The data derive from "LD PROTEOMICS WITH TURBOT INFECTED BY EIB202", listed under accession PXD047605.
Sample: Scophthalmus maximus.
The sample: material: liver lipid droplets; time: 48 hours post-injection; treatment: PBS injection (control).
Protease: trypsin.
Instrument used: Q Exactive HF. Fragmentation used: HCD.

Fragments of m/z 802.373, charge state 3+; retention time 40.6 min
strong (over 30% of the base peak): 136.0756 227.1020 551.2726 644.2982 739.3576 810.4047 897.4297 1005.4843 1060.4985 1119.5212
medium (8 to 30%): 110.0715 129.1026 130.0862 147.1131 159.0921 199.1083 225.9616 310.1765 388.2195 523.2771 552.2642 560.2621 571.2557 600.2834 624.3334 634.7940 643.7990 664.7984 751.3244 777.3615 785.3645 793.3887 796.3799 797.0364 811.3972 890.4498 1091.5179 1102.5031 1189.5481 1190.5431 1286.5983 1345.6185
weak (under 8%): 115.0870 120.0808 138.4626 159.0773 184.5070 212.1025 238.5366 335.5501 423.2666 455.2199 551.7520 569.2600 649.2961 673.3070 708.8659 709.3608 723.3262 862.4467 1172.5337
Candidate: GAWVHPEIDNPEYSADSNIYK
Probability correct: 99%
Calculated monoisotopic mass: 2404.0972 Da; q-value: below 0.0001; Observed mass: 2404.097 Da
Peak identities:
| m/z | ion |
|---|---|
| 147.11 | y1 |
| 310.18 | y2 |
| 423.27 | y3 |
| 624.33 | y5 |
| 739.36 | y6 |
| 810.40 | y7 |
| 897.43 | y8 |
| 1060.50 | y9 |
| 1189.55 | y10 |
| 1286.60 | y11 |
| 643.80 | y11^2+ |
| 551.27 | b5 |
| 777.36 | b7 |
| 890.45 | b8 |
| 1005.48 | b9 |
| 1119.52 | b10 |
| 560.26 | b10^2+ |
| 1345.62 | b12 |
| 673.31 | b12^2+ |
| 129.10 | y1-18 |
| 130.09 | y1-17 |
| 1172.53 | y10-17 |
| 634.79 | y11-18^2+ |
| 1102.50 | b10-17 |
| 551.75 | b10-17^2+ |
| 600.28 | b11-17^2+ |
| 664.80 | b12-17^2+ |
| 523.28 | a5 |
| 796.38 | prec-18^3+ |
| 159.08 | int SA |
| 199.11 | int PE-28 |
| 212.10 | int NP |
| 227.10 | int PE |
| 569.26 | int PEIDN |
| 110.07 | Imm-H |
| 136.08 | Imm-Y |
| 159.09 | Imm-W |
| 644.30 | y11^2+ isotope |
| 1190.54 | y10 isotope |